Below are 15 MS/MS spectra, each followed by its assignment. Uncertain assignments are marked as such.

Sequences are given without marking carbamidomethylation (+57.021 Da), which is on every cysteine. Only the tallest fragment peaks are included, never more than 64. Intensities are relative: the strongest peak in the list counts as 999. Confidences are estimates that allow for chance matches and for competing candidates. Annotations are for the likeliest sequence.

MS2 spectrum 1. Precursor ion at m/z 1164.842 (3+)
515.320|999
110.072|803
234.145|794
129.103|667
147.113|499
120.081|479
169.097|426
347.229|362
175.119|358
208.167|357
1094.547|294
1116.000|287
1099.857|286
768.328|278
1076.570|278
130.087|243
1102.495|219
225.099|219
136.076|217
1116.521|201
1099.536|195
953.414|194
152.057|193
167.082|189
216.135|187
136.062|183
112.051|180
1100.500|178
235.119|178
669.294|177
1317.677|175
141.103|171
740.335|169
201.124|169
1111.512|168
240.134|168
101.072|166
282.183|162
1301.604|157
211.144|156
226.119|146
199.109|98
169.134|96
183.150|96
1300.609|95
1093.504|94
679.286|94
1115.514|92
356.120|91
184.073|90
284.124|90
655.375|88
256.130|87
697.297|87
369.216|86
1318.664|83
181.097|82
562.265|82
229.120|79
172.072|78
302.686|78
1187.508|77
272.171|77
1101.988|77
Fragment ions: Imm-H (110.072), Imm-F (120.081), y1-H2O (129.103), y1-NH3 (130.087), internal-PA-CO (141.103), y1 (147.113), internal-PA (169.097), b2 (172.072), y4-NH3++ (201.124), y2-H2O (216.135), internal-SH (225.099), y2 (234.145), internal-HP (235.119), internal-PSA (256.130), internal-PAL (282.183), y3 (347.229), b4-H2O (356.120), internal-PALS (369.216), y5 (515.320), y7-H3PO4 (655.375), a7 (669.294), b7-H2O (679.286), b7 (697.297), a8 (740.335), b8 (768.328), b10 (953.414), b23-H3PO4++ (1101.988), b12 (1187.508)
Leading candidate: GNDSVSHANAFSLLADAGDHPGS[Phospho]PPSASAS[Phospho]PALSK
Match probability: 50%
Other candidates: GNDSVSHANAFSLLADAGDHPGSPPSAS[Phospho]AS[Phospho]PALSK (15%); GNDSVSHANAFSLLADAGDHPGSPPS[Phospho]ASAS[Phospho]PALSK (10%); GNDSVSHANAFSLLADAGDHPGS[Phospho]PPSAS[Phospho]ASPALSK (5%)
These differ only in where the modification sits.
Taxon: Neurospora crassa | Precursor neutral mass: 3491.504 Da

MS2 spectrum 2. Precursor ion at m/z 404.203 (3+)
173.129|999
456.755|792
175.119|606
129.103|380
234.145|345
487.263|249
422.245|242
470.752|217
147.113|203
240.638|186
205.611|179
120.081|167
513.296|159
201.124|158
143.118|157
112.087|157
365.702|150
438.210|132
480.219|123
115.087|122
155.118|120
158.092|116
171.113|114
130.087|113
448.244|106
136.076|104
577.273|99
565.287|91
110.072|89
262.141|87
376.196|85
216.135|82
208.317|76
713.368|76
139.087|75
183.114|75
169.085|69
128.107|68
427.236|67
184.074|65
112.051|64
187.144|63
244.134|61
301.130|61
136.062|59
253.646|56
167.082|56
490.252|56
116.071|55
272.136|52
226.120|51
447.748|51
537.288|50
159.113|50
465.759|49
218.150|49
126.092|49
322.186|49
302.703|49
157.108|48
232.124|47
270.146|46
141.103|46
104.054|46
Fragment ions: Imm-R-NH3 (112.087), y1-H2O (157.108), y1-NH3 (158.092), a2 (173.129), y1 (175.119), b2-H2O (183.114), b2 (201.124), y4++ (244.134), b3-H3PO4 (270.146), y5++ (322.186), y6++ (365.702), y7++ (422.245), y8-H3PO4++ (456.755), y4 (487.263), y9-H3PO4++ (513.296), y6-NH3 (713.368)
Leading candidate: SLS[Phospho]LSRPSQR
Match probability: 98%
Taxon: Neurospora crassa | Precursor neutral mass: 1209.587 Da

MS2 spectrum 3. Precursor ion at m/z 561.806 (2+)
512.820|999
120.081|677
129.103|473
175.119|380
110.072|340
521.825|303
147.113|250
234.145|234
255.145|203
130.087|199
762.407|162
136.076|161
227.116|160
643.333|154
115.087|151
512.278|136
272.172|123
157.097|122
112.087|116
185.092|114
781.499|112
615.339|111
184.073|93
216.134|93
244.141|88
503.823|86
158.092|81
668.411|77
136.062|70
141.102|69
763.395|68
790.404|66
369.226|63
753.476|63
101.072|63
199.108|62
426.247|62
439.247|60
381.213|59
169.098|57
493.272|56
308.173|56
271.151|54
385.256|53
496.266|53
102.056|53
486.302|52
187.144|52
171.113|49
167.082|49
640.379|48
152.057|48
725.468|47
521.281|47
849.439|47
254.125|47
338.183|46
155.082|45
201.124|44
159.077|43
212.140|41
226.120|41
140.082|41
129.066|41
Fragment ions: Imm-R-NH3 (112.087), y1-NH3 (158.092), y1 (175.119), b2-NH3 (227.116), b2 (244.141), y2-NH3 (255.145), y2 (272.172), y3 (385.256), b4-H3PO4 (426.247), y4 (486.302), parent-H3PO4++ (512.820), b6-H3PO4 (640.379), y6-H3PO4 (668.411), y7-H3PO4 (781.499)
Leading candidate: SRLS[Phospho]LTLPR
Match probability: 90%
Other candidates: SRLSLT[Phospho]LPR (5%)
These differ only in where the modification sits.
Taxon: Neurospora crassa | Precursor neutral mass: 1121.597 Da

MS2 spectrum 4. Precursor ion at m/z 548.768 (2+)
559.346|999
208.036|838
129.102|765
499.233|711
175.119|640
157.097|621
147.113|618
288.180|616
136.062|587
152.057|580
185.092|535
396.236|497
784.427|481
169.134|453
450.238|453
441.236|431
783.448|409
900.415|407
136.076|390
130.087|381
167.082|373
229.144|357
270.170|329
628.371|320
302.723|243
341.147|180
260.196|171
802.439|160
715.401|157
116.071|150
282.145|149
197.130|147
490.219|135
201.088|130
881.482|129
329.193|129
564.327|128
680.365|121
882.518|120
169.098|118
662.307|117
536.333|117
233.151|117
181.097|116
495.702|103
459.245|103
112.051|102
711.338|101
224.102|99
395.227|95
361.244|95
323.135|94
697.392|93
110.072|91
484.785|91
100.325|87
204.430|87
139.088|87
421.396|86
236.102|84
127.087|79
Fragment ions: y1-H2O (129.102), y1-NH3 (130.087), y1 (147.113), a2 (169.134), b2 (197.130), y2 (260.196), y3 (361.244), y9-H3PO4++ (450.238), y9++ (499.233), y5 (559.346), y6-H3PO4 (628.371), y7-H3PO4 (715.401), y8-H3PO4 (802.439), y8 (900.415)
Leading candidate: VPSSS[Phospho]PTTIK
Match probability: 95%
Taxon: Neurospora crassa | Precursor neutral mass: 1095.521 Da

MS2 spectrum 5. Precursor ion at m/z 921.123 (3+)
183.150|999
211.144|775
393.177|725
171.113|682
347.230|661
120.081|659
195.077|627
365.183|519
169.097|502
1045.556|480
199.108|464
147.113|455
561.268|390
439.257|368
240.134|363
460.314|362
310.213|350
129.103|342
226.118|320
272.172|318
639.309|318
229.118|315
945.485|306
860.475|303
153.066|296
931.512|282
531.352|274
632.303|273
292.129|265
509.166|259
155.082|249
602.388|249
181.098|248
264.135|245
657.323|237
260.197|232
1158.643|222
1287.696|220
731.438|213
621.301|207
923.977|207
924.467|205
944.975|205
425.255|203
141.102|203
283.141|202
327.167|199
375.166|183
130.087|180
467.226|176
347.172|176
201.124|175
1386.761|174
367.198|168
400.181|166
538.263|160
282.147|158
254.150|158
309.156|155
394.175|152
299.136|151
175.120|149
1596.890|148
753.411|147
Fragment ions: y1-H2O (129.103), y1-NH3 (130.087), y1 (147.113), internal-PAA (240.134), y2 (260.197), internal-PIV (310.213), internal-PAAS (327.167), y3 (347.230), internal-PIVE (439.257), y4 (460.314), b4 (509.166), y5 (531.352), y6 (602.388), y7 (731.438), y8 (860.475), y9 (931.512), y10 (1045.556), y11 (1158.643), y13 (1386.761), y15 (1596.890)
Leading candidate: [Acetyl]-STPT[Phospho]PAASGTATPIVELNAEEAALSLK
Match probability: 55%
Other candidates: [Acetyl]-ST[Phospho]PTPAASGTATPIVELNAEEAALSLK (30%); [Acetyl]-S[Phospho]TPTPAASGTATPIVELNAEEAALSLK (5%)
These differ only in where the modification sits.
Taxon: Neurospora crassa | Precursor neutral mass: 2760.347 Da

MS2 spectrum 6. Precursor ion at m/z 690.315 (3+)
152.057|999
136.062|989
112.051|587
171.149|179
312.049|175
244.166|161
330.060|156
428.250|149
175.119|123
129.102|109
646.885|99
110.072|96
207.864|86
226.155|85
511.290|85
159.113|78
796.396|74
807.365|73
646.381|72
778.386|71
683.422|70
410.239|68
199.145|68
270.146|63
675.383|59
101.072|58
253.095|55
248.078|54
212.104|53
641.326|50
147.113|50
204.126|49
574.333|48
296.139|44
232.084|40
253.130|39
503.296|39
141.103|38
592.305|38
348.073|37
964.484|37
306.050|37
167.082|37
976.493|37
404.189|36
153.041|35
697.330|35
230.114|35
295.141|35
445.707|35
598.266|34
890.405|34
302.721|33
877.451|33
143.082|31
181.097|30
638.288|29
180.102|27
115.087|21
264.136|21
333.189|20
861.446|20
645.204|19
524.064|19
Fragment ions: Imm-H (110.072), y1-H2O (129.102), y1 (147.113), a2 (171.149), b2 (199.145), y2-H2O (226.155), y2 (244.166), y7++ (404.189), y4-H2O (410.239), y4 (428.250), y8-H3PO4++ (445.707), y5-H3PO4 (511.290), b8-H2O (778.386), b8 (796.396), y7 (807.365), b9-H2O (877.451), y8-H3PO4 (890.405), b10-H2O (964.484)
Leading candidate: VVTGHSNTVSVT[Phospho]PTT[Phospho]PSPK
Match probability: 75%
Other candidates: VVTGHSNTVSVT[Phospho]PTTPS[Phospho]PK (5%)
These differ only in where the modification sits.
Precursor neutral mass: 2067.923 Da

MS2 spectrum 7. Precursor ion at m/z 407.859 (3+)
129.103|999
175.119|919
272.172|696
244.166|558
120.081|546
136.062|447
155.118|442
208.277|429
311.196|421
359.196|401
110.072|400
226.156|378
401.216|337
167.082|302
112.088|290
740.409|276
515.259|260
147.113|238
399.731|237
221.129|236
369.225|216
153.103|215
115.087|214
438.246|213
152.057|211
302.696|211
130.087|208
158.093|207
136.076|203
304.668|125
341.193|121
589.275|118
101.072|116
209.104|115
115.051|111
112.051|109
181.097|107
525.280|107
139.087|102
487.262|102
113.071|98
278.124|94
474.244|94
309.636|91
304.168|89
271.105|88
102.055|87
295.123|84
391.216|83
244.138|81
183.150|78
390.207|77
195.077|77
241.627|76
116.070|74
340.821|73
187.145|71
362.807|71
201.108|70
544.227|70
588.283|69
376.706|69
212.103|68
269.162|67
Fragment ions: Imm-E (102.055), Imm-R-NH3 (112.088), y1-NH3 (158.093), y1 (175.119), y3++ (201.108), b3-H3PO4 (271.105), y3 (401.216), y4 (515.259), y6 (740.409)
Leading candidate: S[Phospho]NSIPKNPER
Match probability: 70%
Other candidates: SNS[Phospho]IPKNPER (30%)
These differ only in where the modification sits.
Taxon: Neurospora crassa | Precursor neutral mass: 1220.555 Da

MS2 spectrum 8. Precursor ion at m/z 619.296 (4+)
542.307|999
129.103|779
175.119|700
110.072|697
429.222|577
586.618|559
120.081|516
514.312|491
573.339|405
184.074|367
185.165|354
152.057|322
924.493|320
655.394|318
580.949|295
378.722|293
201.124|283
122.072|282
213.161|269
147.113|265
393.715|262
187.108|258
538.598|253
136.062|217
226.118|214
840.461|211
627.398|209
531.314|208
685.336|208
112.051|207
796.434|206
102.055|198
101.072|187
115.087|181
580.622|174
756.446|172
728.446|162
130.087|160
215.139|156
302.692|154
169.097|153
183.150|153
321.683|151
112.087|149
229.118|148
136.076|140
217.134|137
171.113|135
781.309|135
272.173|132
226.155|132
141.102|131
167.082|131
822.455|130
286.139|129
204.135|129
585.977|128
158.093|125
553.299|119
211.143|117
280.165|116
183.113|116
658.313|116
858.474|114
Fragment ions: Imm-Q (101.072), Imm-E (102.055), Imm-H (110.072), Imm-R-NH3 (112.087), b3++ (158.093), y1 (175.119), internal-PTS (286.139), y6-H3PO4++ (321.683), b7++ (378.722), b4 (429.222), a5 (514.312), b5 (542.307), y5 (573.339), a6 (627.398), b6 (655.394), a7 (728.446), b7 (756.446), y8-H3PO4 (840.461)
Leading candidate: RSANLITPQDSSHEPTS[Phospho]PTSLR
Match probability: 45%
Other candidates: RSANLITPQDS[Phospho]SHEPTSPTSLR (20%); RSANLITPQDSS[Phospho]HEPTSPTSLR (15%)
These differ only in where the modification sits.
Precursor neutral mass: 2473.155 Da

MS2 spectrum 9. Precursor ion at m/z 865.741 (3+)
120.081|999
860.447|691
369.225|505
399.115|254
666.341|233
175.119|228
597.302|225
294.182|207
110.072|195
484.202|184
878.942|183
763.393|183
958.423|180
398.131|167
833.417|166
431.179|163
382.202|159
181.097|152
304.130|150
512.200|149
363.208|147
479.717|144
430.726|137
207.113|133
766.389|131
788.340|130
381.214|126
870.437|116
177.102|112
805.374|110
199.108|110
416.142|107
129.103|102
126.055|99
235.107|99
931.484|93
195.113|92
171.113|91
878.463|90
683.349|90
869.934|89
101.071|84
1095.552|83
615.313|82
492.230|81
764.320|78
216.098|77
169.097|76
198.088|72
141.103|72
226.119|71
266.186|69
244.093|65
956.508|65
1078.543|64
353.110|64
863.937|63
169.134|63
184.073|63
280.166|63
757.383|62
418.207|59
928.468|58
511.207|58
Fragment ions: Imm-Q (101.071), Imm-F (120.081), internal-AP-CO (141.103), internal-AP (169.097), y1 (175.119), internal-PP (195.113), internal-SF-CO (207.113), internal-SF (235.107), internal-PPV (294.182), y3 (369.225), internal-PPVS (381.214), y7-H3PO4++ (382.202), y8-H3PO4++ (430.726), y8++ (479.717), internal-PPVSFS (615.313), y6-H3PO4 (666.341), y7-H3PO4 (763.393), y6 (764.320), b7-NH3 (788.340), b7 (805.374), y8-H3PO4 (860.447), y9-H3PO4 (931.484), y8 (958.423), y10-H3PO4 (1078.543)
Leading candidate: VMNNQFAPPVSFSFAPPPMS[Phospho]PPR
Match probability: 90%
Taxon: Neurospora crassa | Precursor neutral mass: 2594.201 Da

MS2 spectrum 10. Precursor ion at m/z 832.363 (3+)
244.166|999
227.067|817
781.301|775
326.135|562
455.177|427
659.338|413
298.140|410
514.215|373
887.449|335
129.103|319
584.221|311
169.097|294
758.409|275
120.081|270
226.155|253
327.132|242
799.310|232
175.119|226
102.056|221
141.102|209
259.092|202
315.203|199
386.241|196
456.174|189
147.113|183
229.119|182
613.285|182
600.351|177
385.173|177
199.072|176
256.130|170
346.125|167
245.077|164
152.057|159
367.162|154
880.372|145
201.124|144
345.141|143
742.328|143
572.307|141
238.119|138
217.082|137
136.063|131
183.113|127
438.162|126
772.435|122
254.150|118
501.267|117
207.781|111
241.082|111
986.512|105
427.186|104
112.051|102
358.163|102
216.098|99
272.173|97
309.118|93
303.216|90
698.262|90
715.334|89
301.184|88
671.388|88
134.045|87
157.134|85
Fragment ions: Imm-E (102.056), y1-H2O (129.103), y1 (147.113), y2-H2O (226.155), b2-H3PO4 (227.067), internal-PAS-H2O (238.119), y2 (244.166), internal-PAS (256.130), y3 (315.203), b3-H3PO4 (326.135), internal-ENT-H2O (327.132), internal-ENT (345.141), internal-SEE (346.125), internal-VEE (358.163), internal-PASE (385.173), y4 (386.241), b4-H3PO4 (455.177), y5 (501.267), internal-PASEE (514.215), y6 (572.307), b5-H3PO4 (584.221), internal-PASEEV (613.285), y7 (659.338), b6-H3PO4 (698.262), y8 (758.409), b7-H3PO4 (799.310), y9 (887.449), y10 (986.512)
Leading candidate: [Acetyl]-S[Phospho]DVEENTVPASEEVEVSADAAPK
Match probability: 98%
Taxon: Neurospora crassa | Precursor neutral mass: 2494.067 Da

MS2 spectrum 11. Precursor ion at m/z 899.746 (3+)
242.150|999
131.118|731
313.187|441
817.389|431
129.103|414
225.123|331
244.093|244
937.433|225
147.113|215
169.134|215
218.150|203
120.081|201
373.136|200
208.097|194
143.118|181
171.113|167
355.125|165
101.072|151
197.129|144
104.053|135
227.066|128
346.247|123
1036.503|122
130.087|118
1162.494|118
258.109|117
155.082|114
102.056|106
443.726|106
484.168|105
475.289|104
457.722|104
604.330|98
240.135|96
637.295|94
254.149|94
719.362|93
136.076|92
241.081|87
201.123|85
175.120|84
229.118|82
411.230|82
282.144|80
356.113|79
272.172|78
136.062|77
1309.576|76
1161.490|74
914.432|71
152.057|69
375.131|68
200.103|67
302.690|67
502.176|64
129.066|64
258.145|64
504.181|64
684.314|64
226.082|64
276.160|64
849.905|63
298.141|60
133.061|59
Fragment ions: Imm-E (102.056), y1-H2O (129.103), y1-NH3 (130.087), Imm-Y (136.076), y1 (147.113), y2-H2O (258.145), y2 (276.160), b8-H3PO4++ (457.722), b5 (637.295), b13-H3PO4++ (684.314), b7-H3PO4 (817.389), b8-H3PO4 (914.432), y8 (937.433), y9 (1036.503)
Leading candidate: STYREPT[Phospho]PPPSDGPVVGTCETLEK
Match probability: 85%
Taxon: Neurospora crassa | Precursor neutral mass: 2696.216 Da

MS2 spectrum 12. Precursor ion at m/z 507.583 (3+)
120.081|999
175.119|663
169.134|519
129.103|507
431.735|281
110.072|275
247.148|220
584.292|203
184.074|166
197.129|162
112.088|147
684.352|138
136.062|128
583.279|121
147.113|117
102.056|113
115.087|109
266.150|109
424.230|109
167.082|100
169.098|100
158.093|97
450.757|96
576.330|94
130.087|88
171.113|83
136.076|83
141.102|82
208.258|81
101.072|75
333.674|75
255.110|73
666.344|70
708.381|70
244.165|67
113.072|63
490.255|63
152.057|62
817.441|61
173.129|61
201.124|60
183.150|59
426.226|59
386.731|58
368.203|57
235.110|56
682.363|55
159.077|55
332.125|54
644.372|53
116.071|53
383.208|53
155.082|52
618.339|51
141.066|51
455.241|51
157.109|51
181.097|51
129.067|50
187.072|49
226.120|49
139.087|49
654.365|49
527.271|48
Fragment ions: Imm-Q (101.072), Imm-H (110.072), Imm-R-NH3 (112.088), y1-H2O (157.109), y1-NH3 (158.093), y1 (175.119), y4 (426.226), b4-H2O (455.241), y5 (527.271), y6 (584.292)
Leading candidate: RQSTIGT[Phospho]IGTGHGR
Match probability: 45%
Other candidates: RQST[Phospho]IGTIGTGHGR (25%); RQS[Phospho]TIGTIGTGHGR (20%)
These differ only in where the modification sits.
Taxon: Neurospora crassa | Precursor neutral mass: 1519.727 Da

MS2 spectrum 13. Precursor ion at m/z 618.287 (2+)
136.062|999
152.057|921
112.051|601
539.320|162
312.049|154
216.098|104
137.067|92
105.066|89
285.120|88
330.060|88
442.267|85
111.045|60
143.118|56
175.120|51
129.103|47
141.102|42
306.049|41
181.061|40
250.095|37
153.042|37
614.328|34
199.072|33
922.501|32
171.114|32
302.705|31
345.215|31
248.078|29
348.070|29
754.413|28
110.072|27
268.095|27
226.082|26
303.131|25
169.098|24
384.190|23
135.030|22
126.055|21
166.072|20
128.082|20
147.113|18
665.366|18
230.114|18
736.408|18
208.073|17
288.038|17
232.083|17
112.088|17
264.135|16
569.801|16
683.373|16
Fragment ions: y1-H2O (129.103), y1 (147.113), b2-NH3 (199.072), b2 (216.098), b3-H3PO4 (285.120), y3 (345.215), b4-H3PO4 (384.190), y4 (442.267), y5 (539.320), y7-H2O (665.366), y7 (683.373), y8 (754.413), y10-H3PO4 (922.501)
Leading candidate: SQS[Phospho]VAGSPPPTK
Match probability: 90%
Taxon: Neurospora crassa | Precursor neutral mass: 1234.559 Da

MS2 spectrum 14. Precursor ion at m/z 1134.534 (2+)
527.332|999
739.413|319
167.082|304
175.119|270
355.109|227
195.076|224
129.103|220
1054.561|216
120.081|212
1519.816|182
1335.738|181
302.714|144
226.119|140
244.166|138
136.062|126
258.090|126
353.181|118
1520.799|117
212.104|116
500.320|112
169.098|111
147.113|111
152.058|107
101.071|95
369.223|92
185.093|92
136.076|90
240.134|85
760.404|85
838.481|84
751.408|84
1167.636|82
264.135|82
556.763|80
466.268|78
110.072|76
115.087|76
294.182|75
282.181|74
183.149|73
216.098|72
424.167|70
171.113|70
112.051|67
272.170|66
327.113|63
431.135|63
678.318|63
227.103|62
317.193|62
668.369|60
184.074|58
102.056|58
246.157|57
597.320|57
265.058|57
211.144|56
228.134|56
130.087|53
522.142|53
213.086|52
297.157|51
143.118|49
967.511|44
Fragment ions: Imm-E (102.056), y1 (175.119), b3 (228.134), y2 (246.157), internal-PAI (282.181), y3 (317.193), internal-PSPA (353.181), internal-PSPAI (466.268), internal-PS[Phospho]PC (522.142), y5 (527.332), y13++ (668.369), y7 (739.413), y15-H2O++ (751.408), y15++ (760.404), y8 (838.481), y9 (967.511), y10 (1054.561), y11 (1167.636), y13 (1335.738), y15 (1519.816)
Leading candidate: GGIPS[Phospho]PCPSPAISEVPDPLAAR
Match probability: 85%
Other candidates: GGIPSPCPS[Phospho]PAISEVPDPLAAR (5%)
These differ only in where the modification sits.
Taxon: Neurospora crassa | Precursor neutral mass: 2267.053 Da

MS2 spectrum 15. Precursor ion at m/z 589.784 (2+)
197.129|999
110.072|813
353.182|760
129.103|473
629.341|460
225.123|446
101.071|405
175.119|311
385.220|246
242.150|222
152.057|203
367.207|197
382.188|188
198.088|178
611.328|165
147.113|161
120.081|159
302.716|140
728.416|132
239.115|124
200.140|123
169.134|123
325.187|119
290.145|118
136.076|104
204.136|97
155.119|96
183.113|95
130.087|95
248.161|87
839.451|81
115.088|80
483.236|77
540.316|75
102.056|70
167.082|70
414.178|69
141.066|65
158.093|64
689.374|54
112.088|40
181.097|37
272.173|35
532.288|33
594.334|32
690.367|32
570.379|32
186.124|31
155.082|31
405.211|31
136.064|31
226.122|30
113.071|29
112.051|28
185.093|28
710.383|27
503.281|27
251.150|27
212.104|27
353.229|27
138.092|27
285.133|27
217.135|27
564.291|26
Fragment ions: Imm-Q (101.071), Imm-H (110.072), Imm-F (120.081), y1-H2O (129.103), y1-NH3 (130.087), y1 (147.113), internal-VP-CO (169.134), internal-VP (197.129), b2-H3PO4 (225.123), internal-HT (239.115), internal-LQ (242.150), y2 (248.161), internal-FH (285.133), internal-QVP (325.187), b3-H3PO4 (353.182), y3-H2O (367.207), internal-PFH (382.188), y3 (385.220), internal-PFHT (483.236), y4 (532.288), y5-H2O (611.328), y5 (629.341), y6 (728.416)
Leading candidate: [Acetyl]-S[Phospho]LQVPFHTK
Match probability: 99%
Taxon: Neurospora crassa | Precursor neutral mass: 1177.553 Da

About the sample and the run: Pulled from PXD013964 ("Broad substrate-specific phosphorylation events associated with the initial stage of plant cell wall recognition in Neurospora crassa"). Sample: Neurospora crassa. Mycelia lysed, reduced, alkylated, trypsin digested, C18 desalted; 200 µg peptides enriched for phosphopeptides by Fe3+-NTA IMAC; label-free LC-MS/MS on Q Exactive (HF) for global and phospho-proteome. Peptides were produced with trypsin as the protease.